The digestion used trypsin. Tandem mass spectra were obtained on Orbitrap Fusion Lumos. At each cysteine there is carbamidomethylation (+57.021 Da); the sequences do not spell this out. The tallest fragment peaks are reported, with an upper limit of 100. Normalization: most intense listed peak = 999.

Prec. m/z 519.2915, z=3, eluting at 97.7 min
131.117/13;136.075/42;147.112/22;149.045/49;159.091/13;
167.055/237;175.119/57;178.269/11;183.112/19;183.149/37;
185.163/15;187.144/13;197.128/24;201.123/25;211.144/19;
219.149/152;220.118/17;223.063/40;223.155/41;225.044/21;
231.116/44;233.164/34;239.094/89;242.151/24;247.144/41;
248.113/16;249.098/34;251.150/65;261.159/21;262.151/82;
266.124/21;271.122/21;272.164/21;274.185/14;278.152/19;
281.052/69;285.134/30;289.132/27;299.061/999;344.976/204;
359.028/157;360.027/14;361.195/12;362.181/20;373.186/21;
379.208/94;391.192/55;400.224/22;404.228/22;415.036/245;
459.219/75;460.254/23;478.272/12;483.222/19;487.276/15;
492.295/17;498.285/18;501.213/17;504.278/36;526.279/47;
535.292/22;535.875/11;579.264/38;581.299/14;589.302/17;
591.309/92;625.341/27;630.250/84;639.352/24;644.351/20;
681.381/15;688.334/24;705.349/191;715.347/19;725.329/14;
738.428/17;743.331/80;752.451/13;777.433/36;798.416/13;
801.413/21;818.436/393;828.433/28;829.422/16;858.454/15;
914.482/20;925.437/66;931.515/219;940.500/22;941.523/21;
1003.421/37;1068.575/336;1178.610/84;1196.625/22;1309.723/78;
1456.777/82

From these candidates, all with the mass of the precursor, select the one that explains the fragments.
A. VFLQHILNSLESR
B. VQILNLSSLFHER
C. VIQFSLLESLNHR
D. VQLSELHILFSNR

It is A, VFLQHILNSLESR. Compare the matched b and y ions: 15 for A, 2 for B, 3 for C and 3 for D.

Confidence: confident
What each peak is: y1+ (175.119); y2+ (262.151); y3+ (391.192); y4+ (504.278); y5+ (591.309); y6+ (705.349); y7+ (818.436); y8+ (931.515); y9+ (1068.575); y10+ (1196.625); y11+ (1309.723); y12+ (1456.777); b2+ (247.144); b5+ (625.341); b6+ (738.428); y3-H2O+ (373.186); y6-NH3+ (688.334); y7-NH3+ (801.413); y8-NH3+ (914.482); y9-NH3++ (526.279); y10-H2O+ (1178.610); b11-NH3++ (639.352); a2+ (219.149); LQH internal (379.208); LQHI internal (492.295)